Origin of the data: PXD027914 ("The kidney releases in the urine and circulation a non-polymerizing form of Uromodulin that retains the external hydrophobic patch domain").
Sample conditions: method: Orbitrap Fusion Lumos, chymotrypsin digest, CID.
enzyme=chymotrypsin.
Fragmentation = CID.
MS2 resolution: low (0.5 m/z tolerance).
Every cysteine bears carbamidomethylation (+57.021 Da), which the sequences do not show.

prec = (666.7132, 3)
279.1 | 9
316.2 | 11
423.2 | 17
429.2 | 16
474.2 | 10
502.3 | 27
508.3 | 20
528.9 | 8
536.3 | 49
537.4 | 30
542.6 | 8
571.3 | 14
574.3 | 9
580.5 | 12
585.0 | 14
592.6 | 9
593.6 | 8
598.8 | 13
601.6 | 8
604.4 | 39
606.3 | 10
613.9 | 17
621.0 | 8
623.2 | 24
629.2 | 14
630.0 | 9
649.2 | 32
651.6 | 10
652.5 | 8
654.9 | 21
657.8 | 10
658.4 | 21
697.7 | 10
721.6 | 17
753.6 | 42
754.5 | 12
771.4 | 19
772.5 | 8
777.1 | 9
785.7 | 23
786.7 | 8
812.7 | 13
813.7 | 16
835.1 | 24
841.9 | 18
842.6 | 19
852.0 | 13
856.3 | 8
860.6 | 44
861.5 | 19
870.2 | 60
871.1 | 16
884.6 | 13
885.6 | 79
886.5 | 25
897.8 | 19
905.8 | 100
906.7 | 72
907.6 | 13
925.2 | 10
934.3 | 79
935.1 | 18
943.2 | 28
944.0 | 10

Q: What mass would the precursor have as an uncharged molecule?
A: Subtract 1.00728 from the m/z and multiply the result by 3: 1997.118 Da.

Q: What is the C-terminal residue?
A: Leucine or isoleucine, written L/I.

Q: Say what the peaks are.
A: 279.1 b(5)^2+, 316.2 b(3), 429.2 b(4), 502.3 y(5), 604.4 b(16)^3+, 658.4 y(6), 721.6 y(13)^2+, 771.4 y(7), 772.5 y(7) M+1, 785.7 y(14)^2+, 813.7 b(14)^2+, 856.3 b(8), 870.2 b(15)^2+, 884.6 y(8), 905.8 b(16)^2+, 934.3 b(17)^2+

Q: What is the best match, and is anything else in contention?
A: SVEIKGKNEELIREIAGL (99%)

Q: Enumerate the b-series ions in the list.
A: b3, b4, b5, b8, b14, b15, b16 and b17.

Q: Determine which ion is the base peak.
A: m/z 905.8, ion b(16)^2+, the first 16 residues (SVEIKGKNEELIREIA), charge 2+.

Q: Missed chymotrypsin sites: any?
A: The missed-cleavage count is 1, with no cut after L11.